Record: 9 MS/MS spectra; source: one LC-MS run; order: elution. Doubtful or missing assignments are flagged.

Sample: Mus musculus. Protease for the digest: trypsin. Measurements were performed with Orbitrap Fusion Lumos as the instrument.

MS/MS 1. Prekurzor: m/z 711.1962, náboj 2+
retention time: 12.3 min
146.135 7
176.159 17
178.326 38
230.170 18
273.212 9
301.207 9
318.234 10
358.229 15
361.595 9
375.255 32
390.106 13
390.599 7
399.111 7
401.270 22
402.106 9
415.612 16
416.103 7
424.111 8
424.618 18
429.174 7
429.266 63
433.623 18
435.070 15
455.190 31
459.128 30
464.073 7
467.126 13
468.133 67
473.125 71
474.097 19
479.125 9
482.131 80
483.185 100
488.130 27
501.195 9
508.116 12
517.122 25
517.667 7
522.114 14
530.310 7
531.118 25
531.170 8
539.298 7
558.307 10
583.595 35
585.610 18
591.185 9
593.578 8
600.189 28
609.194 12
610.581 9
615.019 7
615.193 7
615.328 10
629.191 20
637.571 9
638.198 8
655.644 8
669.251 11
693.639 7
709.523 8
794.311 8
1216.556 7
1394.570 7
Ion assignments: none made
Sequences that fit: unidentified

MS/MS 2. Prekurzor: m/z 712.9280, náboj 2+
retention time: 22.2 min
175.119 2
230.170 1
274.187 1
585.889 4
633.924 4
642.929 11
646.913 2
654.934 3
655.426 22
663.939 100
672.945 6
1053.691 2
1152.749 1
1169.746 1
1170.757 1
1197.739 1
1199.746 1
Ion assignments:
| m/z | ion |
|---|---|
| 175.12 | y1 |
| 230.17 | cleaved tag |
| 274.19 | y2 |
| 663.94 | precursor-H3PO4++ |
| 1053.69 | b5-H3PO4 |
| 1152.75 | b6-H3PO4 |
Sequences that fit:
1. (tmt)-RK(tmt)QIS(ph)VR, 45%

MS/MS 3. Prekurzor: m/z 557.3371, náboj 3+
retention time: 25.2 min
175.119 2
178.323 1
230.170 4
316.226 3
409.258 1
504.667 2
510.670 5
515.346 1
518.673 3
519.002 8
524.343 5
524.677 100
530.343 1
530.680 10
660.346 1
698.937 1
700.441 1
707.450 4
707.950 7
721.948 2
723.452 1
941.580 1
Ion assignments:
| m/z | ion |
|---|---|
| 175.12 | y1 |
| 230.17 | cleaved tag |
| 316.23 | y3++ |
| 409.26 | y5++ |
| 524.68 | precursor-H3PO4+++ |
| 941.58 | b5-H3PO4 |
Sequences that fit:
1. (tmt)-K(tmt)VS(ph)ADK(tmt)VR, 40%

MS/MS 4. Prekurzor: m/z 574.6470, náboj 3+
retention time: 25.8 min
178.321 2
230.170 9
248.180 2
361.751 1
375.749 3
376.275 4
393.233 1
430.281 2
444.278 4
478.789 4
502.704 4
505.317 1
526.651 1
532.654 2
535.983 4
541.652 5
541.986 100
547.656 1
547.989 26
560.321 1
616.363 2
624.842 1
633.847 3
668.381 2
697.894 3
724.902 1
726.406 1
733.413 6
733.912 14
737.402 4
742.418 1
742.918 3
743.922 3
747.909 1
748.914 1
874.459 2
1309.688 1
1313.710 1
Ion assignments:
| m/z | ion |
|---|---|
| 230.17 | cleaved tag |
| 375.75 | b2++ |
| 376.28 | y1 |
| 393.23 | b1 |
| 444.28 | b3++ |
| 478.79 | b4-H3PO4++ |
| 505.32 | y2 |
| 541.99 | precursor-H3PO4+++ |
| 560.32 | b5-H3PO4++ |
| 616.36 | y6-H3PO4++ |
| 624.84 | b6-H3PO4++ |
| 668.38 | y3 |
| 737.40 | y4-H3PO4 |
| 874.46 | y5-H3PO4 |
Sequences that fit:
1. (tmt)-YK(tmt)HS(ph)YEK(tmt), 40%

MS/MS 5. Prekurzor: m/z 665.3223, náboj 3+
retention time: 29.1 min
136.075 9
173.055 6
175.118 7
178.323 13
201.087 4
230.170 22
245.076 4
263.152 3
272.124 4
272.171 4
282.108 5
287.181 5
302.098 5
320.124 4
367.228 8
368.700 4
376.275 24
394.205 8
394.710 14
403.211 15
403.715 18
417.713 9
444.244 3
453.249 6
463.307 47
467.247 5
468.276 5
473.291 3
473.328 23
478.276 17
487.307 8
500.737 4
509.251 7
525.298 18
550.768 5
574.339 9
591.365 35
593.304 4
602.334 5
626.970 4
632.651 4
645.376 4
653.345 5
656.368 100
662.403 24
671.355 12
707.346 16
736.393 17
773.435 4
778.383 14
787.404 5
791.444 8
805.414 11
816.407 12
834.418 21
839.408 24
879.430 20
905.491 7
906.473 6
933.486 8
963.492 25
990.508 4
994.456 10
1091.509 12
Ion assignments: none made
Sequences that fit: unknown

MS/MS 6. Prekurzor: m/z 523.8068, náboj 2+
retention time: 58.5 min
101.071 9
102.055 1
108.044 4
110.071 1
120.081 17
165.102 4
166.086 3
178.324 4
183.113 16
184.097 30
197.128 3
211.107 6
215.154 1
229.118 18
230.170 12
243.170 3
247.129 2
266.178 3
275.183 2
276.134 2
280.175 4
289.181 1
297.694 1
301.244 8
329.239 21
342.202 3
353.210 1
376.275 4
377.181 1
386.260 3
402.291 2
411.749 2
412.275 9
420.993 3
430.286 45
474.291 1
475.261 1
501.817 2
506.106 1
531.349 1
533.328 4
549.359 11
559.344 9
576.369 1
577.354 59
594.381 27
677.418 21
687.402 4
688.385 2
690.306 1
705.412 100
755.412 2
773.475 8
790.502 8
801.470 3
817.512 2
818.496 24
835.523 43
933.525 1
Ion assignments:
| m/z | ion |
|---|---|
| 101.07 | Imm-Q |
| 102.06 | a1 |
| 211.11 | b2-H2O |
| 229.12 | b2 |
| 230.17 | cleaved tag |
| 342.20 | b3 |
| 353.21 | y4++ |
| 376.28 | y1 |
| 559.34 | y3-H2O |
| 577.35 | y3 |
| 687.40 | y4-H2O |
| 688.39 | y4-NH3 |
| 705.41 | y4 |
| 801.47 | y5-NH3 |
| 818.50 | y5 |
Sequences that fit:
1. (ac)-SVLQNSK(tmt), 35%

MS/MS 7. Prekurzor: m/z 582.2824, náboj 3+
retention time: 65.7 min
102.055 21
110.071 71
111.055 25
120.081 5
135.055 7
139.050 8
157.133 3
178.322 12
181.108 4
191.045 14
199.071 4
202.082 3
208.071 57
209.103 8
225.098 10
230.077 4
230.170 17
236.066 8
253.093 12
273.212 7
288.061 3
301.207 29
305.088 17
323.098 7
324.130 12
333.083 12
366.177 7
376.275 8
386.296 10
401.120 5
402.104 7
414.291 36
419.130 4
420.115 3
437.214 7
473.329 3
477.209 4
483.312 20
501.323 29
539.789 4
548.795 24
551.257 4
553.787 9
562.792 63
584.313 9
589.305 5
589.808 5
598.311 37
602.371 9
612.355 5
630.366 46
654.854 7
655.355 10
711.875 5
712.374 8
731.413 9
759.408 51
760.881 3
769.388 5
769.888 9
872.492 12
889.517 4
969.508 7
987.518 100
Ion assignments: none made
Sequences that fit: no reliable match

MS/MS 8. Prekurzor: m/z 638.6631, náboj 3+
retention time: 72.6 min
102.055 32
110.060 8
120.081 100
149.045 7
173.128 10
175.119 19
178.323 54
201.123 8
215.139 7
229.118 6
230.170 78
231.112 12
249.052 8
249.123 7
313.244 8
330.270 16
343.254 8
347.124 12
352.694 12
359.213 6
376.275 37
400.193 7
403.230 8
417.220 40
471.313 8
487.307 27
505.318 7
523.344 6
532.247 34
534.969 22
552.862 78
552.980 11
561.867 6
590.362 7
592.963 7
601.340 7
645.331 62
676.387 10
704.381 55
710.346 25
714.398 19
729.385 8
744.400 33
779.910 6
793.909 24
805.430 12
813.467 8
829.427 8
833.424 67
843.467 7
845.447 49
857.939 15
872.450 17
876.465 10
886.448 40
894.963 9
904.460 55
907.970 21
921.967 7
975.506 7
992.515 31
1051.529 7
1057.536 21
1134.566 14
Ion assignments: none made
Sequences that fit: unassigned

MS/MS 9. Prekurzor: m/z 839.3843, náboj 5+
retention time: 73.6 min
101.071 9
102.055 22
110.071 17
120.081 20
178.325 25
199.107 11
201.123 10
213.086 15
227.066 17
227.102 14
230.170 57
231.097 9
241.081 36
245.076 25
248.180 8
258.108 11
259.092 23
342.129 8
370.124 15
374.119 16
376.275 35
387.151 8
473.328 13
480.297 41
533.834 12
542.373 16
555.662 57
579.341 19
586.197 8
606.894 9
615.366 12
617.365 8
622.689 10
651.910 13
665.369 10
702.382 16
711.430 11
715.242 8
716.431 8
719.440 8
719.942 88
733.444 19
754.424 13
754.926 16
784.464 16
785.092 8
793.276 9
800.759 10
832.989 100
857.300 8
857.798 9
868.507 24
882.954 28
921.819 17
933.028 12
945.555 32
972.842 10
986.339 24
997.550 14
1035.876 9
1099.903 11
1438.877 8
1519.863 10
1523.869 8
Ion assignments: none made
Sequences that fit: no confident match